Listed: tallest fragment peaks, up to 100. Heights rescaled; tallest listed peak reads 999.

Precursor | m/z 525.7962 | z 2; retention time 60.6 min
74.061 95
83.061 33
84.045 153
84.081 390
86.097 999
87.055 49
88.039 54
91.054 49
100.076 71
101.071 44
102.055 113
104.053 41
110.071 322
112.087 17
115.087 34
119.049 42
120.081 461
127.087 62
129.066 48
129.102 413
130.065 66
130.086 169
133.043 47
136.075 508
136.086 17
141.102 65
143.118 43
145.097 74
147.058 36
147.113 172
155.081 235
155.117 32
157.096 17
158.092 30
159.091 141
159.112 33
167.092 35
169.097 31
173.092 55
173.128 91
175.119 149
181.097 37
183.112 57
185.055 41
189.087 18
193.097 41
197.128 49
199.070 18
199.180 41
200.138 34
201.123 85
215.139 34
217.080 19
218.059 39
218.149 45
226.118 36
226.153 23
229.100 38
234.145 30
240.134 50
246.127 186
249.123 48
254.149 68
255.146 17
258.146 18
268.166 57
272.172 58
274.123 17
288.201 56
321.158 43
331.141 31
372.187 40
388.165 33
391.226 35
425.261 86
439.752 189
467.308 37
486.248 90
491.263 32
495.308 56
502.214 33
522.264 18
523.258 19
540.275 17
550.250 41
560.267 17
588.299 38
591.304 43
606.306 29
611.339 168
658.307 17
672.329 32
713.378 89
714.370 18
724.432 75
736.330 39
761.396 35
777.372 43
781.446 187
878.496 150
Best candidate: ATPGLWHLR (0.99)
Mods: none
Monoisotopic mass: 1049.5770 Da
Share of listed intensity explained: 36%
Matched peaks: 74.061 immonium T, 86.097 immonium L/I, 110.071 immonium H, 112.087 immonium R-NH3, 145.097 a2, 155.081 b2-H2O, 158.092 y1-NH3, 159.091 immonium W, 173.092 b2, 175.119 y1, 268.166 int. PGL, 288.201 y2, 391.226 y6(2+), 425.261 y3, 439.752 y7(2+), 591.304 int. PGLWH, 611.339 y4, 781.446 y6, 878.496 y7

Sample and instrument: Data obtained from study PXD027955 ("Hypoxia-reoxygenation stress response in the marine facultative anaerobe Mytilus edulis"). Sample source (organism): Mytilus edulis. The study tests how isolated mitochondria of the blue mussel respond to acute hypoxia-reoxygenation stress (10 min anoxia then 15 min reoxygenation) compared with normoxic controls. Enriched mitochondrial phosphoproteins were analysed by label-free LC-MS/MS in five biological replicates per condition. Recorded for this sample: material: digestive gland mitochondria; extract: phosphoprotein enrichment; treatment: hypoxia-reoxygenation (10 min anoxia, 15 min reoxygenation). Protease used: trypsin. Instrument for these spectra: Q Exactive.